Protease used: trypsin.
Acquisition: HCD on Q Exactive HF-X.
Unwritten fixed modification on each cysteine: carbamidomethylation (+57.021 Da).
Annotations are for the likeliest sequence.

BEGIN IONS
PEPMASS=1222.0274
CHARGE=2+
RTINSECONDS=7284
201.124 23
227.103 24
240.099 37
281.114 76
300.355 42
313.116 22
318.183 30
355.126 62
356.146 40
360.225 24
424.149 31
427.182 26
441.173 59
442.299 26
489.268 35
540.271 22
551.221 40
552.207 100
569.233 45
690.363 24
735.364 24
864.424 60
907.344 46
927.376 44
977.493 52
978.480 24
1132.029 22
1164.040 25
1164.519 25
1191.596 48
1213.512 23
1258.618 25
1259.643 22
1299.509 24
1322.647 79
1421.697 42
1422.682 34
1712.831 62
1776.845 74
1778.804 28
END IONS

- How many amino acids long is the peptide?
  Its length is 20 residues.

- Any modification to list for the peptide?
  Yes. Modification list: phosphorylation on S4 and oxidation on M15.

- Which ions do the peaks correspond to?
  360.225: y3; 489.268: y4; 735.364: y6; 864.424: y7; 977.493: y8; 1191.596: y10; 1322.647: y11; 1421.697: y12; 1776.845: y15; 240.099: b2-NH3; 355.126: b3-NH3; 441.173: b4-H3PO4; 569.233: b5-H3PO4; 1213.512: precursor-NH3^2; 227.103: internal PE; 356.146: internal PEE

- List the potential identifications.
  {"QQDS(ph)QPEEVMDVLEM(ox)VENVK": "99%"}

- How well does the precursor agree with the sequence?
  Error +2.9 ppm vs. calculated m/z 1222.0239.

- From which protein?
  Pinin (PNN, Q9H307), residues 378 to 397.